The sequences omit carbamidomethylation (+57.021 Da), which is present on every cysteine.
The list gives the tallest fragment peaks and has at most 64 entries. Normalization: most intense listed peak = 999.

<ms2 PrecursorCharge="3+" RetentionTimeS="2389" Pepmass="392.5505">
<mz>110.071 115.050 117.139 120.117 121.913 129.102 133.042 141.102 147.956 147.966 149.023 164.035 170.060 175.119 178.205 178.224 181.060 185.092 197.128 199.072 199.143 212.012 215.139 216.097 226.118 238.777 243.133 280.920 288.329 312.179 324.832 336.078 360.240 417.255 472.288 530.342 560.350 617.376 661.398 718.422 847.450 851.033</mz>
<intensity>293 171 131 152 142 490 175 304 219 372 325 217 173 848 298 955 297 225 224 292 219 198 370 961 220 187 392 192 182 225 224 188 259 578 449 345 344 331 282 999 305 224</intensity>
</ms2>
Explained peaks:
* 175.119 = y1+
* 417.255 = y2+
* 530.342 = y3+
* 617.376 = y4+
* 718.422 = y5+
* 847.450 = y6+
* 216.097 = b2+
* 199.072 = b2-NH3+
Best hit: SQLETSLK(gg)R - 99%
Modified residues: a diglycine remnant of ubiquitin on K8
Neutral mass: 1174.630 Da
Order not shown by the fragments: S1-Q2

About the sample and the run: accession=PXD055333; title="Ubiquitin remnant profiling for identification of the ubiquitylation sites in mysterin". Sample species: Homo sapiens. Conditions of this sample: strain: HEK293T; material: cells; extract: K-ε-GG ubiquitin remnant peptide enrichment. Protease used: trypsin. The fragmentation method was HCD, and the measurements were made on Orbitrap Fusion Lumos.